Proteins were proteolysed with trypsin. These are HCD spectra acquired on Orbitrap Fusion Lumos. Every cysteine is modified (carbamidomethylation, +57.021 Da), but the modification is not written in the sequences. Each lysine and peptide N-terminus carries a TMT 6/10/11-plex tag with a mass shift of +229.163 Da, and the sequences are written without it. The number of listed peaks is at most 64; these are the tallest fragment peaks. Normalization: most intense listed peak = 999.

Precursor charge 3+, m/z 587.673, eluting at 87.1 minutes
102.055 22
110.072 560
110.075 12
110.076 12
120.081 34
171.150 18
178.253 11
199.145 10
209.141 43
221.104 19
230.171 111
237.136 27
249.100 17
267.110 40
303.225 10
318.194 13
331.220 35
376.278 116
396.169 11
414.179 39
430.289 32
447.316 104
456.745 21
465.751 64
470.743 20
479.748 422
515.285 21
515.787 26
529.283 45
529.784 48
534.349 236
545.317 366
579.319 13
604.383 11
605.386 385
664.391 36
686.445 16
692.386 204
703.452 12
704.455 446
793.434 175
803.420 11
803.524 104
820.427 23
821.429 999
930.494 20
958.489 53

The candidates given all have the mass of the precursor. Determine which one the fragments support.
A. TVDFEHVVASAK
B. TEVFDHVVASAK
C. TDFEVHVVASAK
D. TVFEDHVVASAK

A.

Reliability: confident
Ion assignments: y1 376.278 | y2 447.316 | y3 534.349 | y4 605.386 | y5 704.455 | y6 803.524 | b1 331.220 | b2 430.289 | b3 545.317 | b4 692.386 | b5 821.429 | b6 958.489 | b6++ 479.748 | b7++ 529.283 | y5-H2O 686.445 | b5-H2O 803.420 | b6-H2O++ 470.743 | a1 303.225 | a4 664.391 | a5 793.434 | a6 930.494 | int. VV-CO 171.150 | int. VV 199.145 | int. HV-CO 209.141 | int. HV 237.136 | int. EH-H2O 249.100 | int. EH 267.110 | int. FEH-H2O 396.169 | int. FEH 414.179 | imm E 102.055 | imm H 110.072 | imm F 120.081 | whole tag 230.171 | b7++ isotope 529.784